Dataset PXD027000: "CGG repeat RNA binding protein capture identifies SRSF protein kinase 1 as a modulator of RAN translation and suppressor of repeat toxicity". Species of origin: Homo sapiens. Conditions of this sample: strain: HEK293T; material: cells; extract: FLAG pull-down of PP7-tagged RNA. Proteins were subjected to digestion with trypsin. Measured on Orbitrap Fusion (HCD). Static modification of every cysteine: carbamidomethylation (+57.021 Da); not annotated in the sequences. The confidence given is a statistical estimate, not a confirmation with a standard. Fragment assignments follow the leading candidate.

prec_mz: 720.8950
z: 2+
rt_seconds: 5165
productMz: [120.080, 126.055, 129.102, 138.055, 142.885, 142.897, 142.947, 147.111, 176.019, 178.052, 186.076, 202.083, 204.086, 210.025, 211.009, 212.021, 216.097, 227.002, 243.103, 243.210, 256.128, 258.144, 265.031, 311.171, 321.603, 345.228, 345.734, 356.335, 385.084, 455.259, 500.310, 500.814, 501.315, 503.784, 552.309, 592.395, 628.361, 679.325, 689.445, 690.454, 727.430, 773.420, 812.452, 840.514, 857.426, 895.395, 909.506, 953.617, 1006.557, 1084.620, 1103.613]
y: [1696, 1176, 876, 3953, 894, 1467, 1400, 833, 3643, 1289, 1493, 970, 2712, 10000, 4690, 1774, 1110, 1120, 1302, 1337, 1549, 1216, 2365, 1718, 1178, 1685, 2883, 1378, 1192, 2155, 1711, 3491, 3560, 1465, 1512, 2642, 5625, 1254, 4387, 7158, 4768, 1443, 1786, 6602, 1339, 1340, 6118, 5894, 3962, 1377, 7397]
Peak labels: 840.514: y8+; 628.361: y6+; 727.430: y7+
Call: AGNNMLLVGVHGPR[Label:13C(6)]
Certainty: 0.85
Alternatives: -
PTMs: a heavy SILAC label on R14
Elemental formula: C55[13C]6H103N21O17S
Precursor error: -0.6 ppm
Intensity explained: 13%
Bond coverage: 3 of 13
Protein: Filamin-A (FLNA, P21333)